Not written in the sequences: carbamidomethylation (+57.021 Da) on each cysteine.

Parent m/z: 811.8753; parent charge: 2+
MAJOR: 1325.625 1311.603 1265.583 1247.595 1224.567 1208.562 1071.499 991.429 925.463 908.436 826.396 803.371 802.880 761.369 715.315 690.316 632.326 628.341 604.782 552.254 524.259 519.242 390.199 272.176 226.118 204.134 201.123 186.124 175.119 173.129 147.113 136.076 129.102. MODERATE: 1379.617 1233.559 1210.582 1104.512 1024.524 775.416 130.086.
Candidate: GSVNGHYFEIEGEGK
Match confidence: firm, 99%
PTMs: none | Theoretical neutral mass: 1621.7372 Da | Precursor error: -0.7 ppm | Bonds covered: 11 of 14 | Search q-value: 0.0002 | Residues the ladder does not order: G1-V3, G12-E13
Labelled peaks: 129.10 = y1-H2O | 130.09 = y1-NH3 | 136.08 = immonium Y | 147.11 = y1 | 186.12 = y2-H2O | 204.13 = y2 | 226.12 = b3-H2O | 390.20 = y4 | 519.24 = y5 | 524.26 = a6 | 552.25 = b6 | 604.78 = y10 2+ | 632.33 = y6 | 690.32 = y12 2+ | 715.32 = b7 | 761.37 = y7 | 803.37 = p-NH3 2+ | 908.44 = y8 | 991.43 = b9 | 1071.50 = y9 | 1104.51 = b10 | 1208.56 = y10 | 1233.56 = b11 | 1265.58 = y11 | 1379.62 = y12

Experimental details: Digestion of the proteins employed trypsin. Fragmentation used: HCD.